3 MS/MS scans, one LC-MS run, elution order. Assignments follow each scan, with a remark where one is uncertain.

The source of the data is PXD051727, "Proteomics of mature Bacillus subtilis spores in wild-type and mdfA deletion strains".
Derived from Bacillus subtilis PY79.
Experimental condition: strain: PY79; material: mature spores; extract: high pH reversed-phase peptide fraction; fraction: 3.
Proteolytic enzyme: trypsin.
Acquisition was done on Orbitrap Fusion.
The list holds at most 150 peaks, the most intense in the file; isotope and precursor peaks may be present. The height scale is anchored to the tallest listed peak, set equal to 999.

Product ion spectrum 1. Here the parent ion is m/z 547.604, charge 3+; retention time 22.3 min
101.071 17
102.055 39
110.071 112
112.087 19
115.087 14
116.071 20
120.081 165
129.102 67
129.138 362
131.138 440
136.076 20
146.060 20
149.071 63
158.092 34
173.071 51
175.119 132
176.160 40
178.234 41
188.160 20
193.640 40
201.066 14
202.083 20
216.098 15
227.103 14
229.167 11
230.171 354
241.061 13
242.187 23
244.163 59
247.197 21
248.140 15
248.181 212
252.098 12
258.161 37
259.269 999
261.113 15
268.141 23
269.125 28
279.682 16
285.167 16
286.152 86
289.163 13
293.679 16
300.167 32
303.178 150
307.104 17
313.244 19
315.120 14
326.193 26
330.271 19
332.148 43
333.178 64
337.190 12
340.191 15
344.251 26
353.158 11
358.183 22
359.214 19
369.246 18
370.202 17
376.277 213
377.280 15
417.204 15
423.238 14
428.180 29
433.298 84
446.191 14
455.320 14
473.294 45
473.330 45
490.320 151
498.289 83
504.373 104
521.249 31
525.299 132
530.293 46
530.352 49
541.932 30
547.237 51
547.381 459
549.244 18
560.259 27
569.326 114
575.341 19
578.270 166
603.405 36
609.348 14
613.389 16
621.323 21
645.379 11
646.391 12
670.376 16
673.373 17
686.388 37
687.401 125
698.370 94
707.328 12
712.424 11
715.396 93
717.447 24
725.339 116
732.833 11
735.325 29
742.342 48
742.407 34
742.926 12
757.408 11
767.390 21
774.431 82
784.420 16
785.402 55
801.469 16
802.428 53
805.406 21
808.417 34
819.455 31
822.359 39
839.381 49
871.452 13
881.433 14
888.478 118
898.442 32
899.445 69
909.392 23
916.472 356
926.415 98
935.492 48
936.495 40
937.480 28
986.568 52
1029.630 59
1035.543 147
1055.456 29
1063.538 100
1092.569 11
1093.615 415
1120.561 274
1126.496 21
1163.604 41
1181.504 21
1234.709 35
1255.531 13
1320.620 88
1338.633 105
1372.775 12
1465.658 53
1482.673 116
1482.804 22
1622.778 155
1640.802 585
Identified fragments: y1 +R (175.119) | y2 +Q (303.178) | y3 +W[+31.9898] (521.249) | y4 +G (578.270) | y5 +F (725.339) | y6 +N (839.381) | y7 +S (926.415) | y8 +E (1055.456) | y9 +A (1126.496) | y10 +E (1255.531) | b1^2 +[+229.1629]-R (193.640) | b2^2 +E (258.161) | b3^2 +A (293.679) | b4 +E (715.396) | b5 +S (802.428) | b6 +N (916.472) | b7 +F (1063.538) | b8 +G (1120.561) | b9 +W[+31.9898] (1338.633) | y1-NH3 (158.092) | y2-NH3 (286.152) | y4-H2O (560.259) | y6-NH3 (822.359) | y7-NH3 (909.392) | b2-NH3 (498.289) | b3-NH3 (569.326) | b3-NH3^2 (285.167) | b4-NH3 (698.370) | b5-H2O (784.420) | b5-NH3 (785.402) | b6-NH3 (899.445) | b9-H2O (1320.620) | a4 (687.401) | a5 (774.431) | a6 (888.478) | a7 (1035.543) | a8 (1092.569) | prec-NH3^3 (541.932) | prec (1640.802) | imm(Q) (101.071) | imm(E) (102.055) | imm(R-NH3) (112.087) | imm(F) (120.081) | tag ion (230.171) | reporter ion (129.138) | reporter ion (131.138)
Call: [+229.1629]-REAESNFGW[+31.9898]QR, highly likely, 90%

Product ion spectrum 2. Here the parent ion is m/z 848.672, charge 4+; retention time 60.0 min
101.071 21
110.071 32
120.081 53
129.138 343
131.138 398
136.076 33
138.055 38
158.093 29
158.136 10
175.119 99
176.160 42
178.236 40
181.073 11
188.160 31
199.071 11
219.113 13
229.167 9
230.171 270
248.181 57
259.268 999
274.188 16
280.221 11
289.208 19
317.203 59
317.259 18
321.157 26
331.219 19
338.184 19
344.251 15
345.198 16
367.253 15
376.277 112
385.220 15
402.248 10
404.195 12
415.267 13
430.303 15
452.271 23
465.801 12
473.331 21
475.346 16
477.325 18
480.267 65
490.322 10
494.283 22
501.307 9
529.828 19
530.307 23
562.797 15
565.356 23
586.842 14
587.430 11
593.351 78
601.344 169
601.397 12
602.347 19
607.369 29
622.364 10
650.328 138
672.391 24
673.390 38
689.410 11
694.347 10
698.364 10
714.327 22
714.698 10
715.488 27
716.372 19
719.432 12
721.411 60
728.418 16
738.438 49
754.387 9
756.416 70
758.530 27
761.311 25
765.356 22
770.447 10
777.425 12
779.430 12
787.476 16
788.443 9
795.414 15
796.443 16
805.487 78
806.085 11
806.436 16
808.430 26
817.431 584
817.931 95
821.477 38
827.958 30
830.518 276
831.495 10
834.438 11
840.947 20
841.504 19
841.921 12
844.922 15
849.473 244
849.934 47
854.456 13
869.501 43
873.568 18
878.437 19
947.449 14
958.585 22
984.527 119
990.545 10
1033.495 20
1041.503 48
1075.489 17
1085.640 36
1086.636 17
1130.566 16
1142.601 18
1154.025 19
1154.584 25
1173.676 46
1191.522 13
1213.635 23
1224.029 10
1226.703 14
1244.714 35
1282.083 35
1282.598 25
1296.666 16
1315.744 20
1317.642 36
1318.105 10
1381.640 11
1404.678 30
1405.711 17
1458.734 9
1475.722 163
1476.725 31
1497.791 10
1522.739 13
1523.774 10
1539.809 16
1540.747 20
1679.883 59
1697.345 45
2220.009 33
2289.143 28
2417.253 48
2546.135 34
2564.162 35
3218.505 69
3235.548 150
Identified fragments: y1 +R (175.119) | y2 +V (274.188) | y3 +Q (402.248) | y4 +Q (530.307) | y5 +A (601.344) | y6 +D (716.372) | y7 +T (817.431) | y9 +SE (1033.495) | y21 (2220.009) | y22^2 +S (1154.025) | y24^2 +QQ (1282.083) | b1 +[+229.1629]-K[+229.1629] (587.430) | b2 +Q (715.488) | b3^2 +N (415.267) | b5 +QQ (1085.640) | b6^2 +S (586.842) | b7^2 +A (622.364) | y1-NH3 (158.093) | y3-NH3 (385.220) | y6-H2O (698.364) | y24-NH3 (2546.135) | b7-NH3 (1226.703) | b11-NH3 (1539.809) | b12-NH3^2 (834.438) | imm(Q) (101.071) | imm(F) (120.081) | tag ion (230.171) | reporter ion (129.138) | reporter ion (131.138) | y5 isotope (602.347) | b5 isotope (1086.636)
Call: [+229.1629]-K[+229.1629]QNQQSAAGQGQFGTEFASETDAQQVR with a sodium ion in place of a proton (+21.982 Da); the site is not settled, about even, 40%; alternatively another sequence or form, about even, 60%

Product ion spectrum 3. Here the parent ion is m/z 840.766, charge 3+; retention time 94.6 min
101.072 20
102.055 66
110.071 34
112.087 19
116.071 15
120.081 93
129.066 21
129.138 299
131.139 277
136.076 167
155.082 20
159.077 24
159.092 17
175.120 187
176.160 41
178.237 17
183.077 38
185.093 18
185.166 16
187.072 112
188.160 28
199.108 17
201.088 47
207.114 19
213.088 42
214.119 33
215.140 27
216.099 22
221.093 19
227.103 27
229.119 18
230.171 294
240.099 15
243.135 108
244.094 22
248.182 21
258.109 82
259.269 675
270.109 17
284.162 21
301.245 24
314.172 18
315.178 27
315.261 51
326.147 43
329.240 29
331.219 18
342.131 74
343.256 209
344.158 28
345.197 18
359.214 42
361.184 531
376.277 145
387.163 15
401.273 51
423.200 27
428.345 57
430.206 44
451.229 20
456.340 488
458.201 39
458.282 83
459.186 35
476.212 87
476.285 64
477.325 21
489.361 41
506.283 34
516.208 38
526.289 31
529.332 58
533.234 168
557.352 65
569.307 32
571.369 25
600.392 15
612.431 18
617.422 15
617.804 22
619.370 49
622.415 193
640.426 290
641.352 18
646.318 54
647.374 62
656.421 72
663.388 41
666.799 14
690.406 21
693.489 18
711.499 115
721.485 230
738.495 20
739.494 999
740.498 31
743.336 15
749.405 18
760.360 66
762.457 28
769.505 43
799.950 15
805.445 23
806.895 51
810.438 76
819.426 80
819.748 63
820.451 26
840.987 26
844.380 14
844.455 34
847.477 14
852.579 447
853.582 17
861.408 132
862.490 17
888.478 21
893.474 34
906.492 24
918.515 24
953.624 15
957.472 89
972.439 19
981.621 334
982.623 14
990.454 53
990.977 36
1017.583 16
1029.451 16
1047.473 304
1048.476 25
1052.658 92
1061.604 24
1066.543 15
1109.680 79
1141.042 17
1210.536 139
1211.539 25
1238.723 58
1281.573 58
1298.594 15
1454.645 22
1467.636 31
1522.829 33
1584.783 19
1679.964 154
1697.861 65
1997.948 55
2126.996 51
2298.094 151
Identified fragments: y1 +R (175.120) | y3 +GE (361.184) | y4 +N[+0.9840] (476.212) | y5 +G (533.234) | y6 +I (646.318) | y7 +N (760.360) | y8 +T (861.408) | y9 +E (990.454) | y10 +G (1047.473) | y11 +Y (1210.536) | y12 +A (1281.573) | y14 +GE (1467.636) | b1 +[+229.1629]-L (343.256) | b2 +I (456.340) | b4 +PS (640.426) | b5 +V (739.494) | b6 +L (852.579) | b7 +E (981.621) | b8 +A (1052.658) | b9 +G (1109.680) | b10 +E (1238.723) | y3-NH3 (344.158) | y4-H2O (458.201) | y4-NH3 (459.186) | y5-NH3 (516.208) | y7-NH3 (743.336) | y8-NH3 (844.380) | y9-H2O (972.439) | b4-H2O (622.415) | b5-H2O (721.485) | a1 (315.261) | a2 (428.345) | a4 (612.431) | a5 (711.499) | a7 (953.624) | AG-CO internal (101.072) | AG internal (129.066) | GE-CO internal (159.077) | EA-H2O internal (183.077) | PS internal (185.093) | GE internal (187.072) | EA internal (201.088) | LE-CO internal (215.140) | TN internal (216.099) | YG internal (221.093) | EAG-H2O internal (240.099) | LE internal (243.135) | EAG internal (258.109) | PSV internal (284.162) | LEA internal (314.172) | PSVLE internal (526.289) | imm(E) (102.055) | imm(R-NH3) (112.087) | imm(Y) (136.076) | tag ion (230.171) | reporter ion (129.138) | reporter ion (131.139) | b5 isotope (740.498) | b6 isotope (853.582) | b7 isotope (982.623) | y10 isotope (1048.476) | y11 isotope (1211.539)
Call: [+229.1629]-LIPSVLEAGEAYGETNIGN[+0.9840]GER picked at isotope +1, highly likely, 90%